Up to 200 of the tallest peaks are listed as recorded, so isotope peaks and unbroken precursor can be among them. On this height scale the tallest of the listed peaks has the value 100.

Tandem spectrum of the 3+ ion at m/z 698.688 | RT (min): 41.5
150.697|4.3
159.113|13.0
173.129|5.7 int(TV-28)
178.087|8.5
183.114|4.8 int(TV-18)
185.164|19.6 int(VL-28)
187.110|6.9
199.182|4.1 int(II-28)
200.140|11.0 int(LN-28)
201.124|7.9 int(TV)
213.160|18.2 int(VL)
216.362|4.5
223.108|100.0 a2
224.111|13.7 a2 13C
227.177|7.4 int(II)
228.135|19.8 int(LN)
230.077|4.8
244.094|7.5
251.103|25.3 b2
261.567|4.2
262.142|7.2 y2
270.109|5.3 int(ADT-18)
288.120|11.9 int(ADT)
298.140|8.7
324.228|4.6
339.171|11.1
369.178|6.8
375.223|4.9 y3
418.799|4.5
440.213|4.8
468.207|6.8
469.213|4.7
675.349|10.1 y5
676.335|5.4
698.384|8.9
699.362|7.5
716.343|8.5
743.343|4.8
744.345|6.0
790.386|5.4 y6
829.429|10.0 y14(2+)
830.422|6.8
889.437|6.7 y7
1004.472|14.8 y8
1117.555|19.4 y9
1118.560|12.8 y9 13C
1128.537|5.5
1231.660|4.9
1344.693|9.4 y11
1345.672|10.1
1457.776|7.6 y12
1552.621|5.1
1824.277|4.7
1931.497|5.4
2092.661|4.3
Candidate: SYADTVLNIIDVDHYIDK (prob. 0.99)
Modified residues: none
Elemental formula: C94H144N22O32
Monoisotopic mass: 2093.0317 Da

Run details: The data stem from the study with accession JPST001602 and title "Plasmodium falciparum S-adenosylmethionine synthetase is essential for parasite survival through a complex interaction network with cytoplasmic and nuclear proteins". The sample: organism: Plasmodium falciparum; strain: NF54; extract: streptavidin pull-down of biotinylated proteins; method: nanoLC-MS/MS Orbitrap Exploris 480 DDA positive mode. The protein sample was treated with trypsin for digestion. Acquired with HCD fragmentation.